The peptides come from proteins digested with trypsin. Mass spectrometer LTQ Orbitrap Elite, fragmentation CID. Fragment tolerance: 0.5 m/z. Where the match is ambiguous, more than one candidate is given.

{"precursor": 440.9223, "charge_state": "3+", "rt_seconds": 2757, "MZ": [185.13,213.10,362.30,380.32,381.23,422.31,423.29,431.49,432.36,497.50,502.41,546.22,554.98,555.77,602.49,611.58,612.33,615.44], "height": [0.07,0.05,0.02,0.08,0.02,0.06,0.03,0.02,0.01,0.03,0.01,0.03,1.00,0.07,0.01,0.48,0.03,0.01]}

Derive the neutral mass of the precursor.
Using (m/z − 1.00728) × 3, the mass is 1319.745 Da.

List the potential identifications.
VLDNYTLLNKK [confident, 99%]

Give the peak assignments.
185.13 a2
213.10 b2
497.50 y8^2+
554.98 y9^2+
611.58 y10^2+
615.44 y5

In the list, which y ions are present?
y5, y8, y9 and y10.